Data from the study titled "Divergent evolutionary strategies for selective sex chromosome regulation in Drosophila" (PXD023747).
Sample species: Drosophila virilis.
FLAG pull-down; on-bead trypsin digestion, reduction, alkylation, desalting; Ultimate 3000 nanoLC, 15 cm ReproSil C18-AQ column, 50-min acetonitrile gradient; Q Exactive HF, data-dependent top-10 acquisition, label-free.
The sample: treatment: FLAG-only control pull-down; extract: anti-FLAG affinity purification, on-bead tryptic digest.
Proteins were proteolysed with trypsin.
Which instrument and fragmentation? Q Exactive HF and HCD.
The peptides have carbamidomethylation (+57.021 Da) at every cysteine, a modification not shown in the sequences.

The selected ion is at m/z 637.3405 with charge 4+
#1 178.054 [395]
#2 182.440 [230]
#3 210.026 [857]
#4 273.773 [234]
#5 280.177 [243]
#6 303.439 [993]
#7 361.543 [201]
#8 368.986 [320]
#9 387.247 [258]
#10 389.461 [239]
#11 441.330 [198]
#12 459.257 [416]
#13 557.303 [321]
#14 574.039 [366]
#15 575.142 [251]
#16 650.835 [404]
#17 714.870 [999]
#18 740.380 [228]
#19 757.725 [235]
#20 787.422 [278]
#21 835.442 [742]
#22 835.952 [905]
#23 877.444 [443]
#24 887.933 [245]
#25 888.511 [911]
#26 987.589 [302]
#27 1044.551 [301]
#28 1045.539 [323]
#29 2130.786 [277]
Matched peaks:
m/z 387.25: y7++
m/z 888.51: y8
m/z 987.59: y9
m/z 835.44: y15++
m/z 557.30: y15+++
m/z 1044.55: y19++
m/z 459.26: b5
m/z 740.38: b8
m/z 877.44: b9
m/z 650.84: b13++
m/z 714.87: b14++
Candidates:
1. KSTAAPPSHPPTQQMVDASIKNLK [strong, 90%]
Formula: C110H184N32O35S
Calculated monoisotopic mass: 2545.3323 Da
Mass error: +0.3 ppm
Share of listed intensity explained: 44%